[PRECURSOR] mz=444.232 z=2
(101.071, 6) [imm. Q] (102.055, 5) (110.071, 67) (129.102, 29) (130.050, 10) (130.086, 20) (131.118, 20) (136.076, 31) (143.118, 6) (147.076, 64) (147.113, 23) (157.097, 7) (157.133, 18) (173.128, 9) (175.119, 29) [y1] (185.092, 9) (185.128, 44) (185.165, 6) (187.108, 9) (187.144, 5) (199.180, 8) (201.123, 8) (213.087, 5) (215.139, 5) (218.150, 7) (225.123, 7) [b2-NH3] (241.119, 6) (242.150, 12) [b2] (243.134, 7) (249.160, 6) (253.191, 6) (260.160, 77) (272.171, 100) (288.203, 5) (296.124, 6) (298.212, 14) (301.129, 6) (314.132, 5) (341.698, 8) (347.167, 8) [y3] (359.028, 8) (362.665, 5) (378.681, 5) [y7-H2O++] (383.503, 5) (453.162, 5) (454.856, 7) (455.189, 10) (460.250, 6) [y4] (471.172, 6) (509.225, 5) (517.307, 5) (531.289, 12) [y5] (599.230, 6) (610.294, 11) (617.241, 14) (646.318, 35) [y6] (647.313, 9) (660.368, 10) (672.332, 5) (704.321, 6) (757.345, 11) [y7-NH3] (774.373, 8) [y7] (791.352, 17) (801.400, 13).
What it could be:
#1 LQDALGDR | highly likely
Theoretical neutral mass: 886.4508 Da | Share of listed intensity explained: 15% | Backbone bonds with an ion: 6 of 7 | Observed mass: 886.449 Da | Stretches of unproven order: G6-D7

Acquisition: Protease for the digest: trypsin. The instrument was Orbitrap Exploris 480, and the fragmentation method was HCD.